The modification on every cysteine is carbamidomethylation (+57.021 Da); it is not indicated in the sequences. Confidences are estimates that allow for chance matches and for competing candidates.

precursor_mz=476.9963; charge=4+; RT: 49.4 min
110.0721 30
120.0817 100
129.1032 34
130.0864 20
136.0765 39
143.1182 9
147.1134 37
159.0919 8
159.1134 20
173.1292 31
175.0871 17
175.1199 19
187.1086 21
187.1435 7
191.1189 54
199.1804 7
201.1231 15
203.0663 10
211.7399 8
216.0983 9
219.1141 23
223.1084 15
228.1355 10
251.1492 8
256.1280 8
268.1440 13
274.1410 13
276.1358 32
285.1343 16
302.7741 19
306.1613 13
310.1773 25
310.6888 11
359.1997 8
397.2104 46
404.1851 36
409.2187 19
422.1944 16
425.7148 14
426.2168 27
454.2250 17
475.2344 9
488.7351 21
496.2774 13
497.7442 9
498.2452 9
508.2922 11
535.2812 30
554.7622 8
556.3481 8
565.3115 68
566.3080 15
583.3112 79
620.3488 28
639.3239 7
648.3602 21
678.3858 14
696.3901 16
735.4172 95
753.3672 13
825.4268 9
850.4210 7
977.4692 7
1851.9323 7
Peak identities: 147.1134 y1 +K; 310.1773 y2 +Y; 397.2104 y3 +S; 496.2774 y4 +V; 583.3112 y5 +S; 696.3901 y6 +L; 285.1343 b2 +HF; 422.1944 b3 +H; 535.2812 b4 +L; 268.1440 b4^2; 648.3602 b5 +L; 850.4210 b7 +SD; 425.7148 b7^2; 454.2250 b8^2 +G; 497.7442 b9^2 +S; 554.7622 b10^2 +N; 129.1032 y1-18; 130.0864 y1-17; 678.3858 y6-18; 404.1851 b3-18; 359.1997 b6-18^2; 488.7351 b9-18^2; 159.1134 int SV-28; 173.1292 int LS-28; 187.1086 int SV; 201.1231 int LS; 203.0663 int SD; 216.0983 int NT; 251.1492 int HL; 256.1280 int SVS-18; 274.1410 int SVS; 110.0721 immonium H; 120.0817 immonium F; 136.0765 immonium Y; 498.2452 b9^2+i
Best match: HFHLLSDGSNTLSVSYK
P(correct): 0.99
PTMs: none
Molecular formula: C85H129N23O27
Explained intensity: 59%
Bonds covered: 14 of 16
Residues whose order the peaks leave open: H1-F2, S6-D7

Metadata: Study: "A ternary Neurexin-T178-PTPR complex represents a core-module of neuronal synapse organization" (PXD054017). Species in the dataset: Mus musculus and Rattus norvegicus. Proteolysis was carried out with trypsin. The spectra were recorded with HCD fragmentation.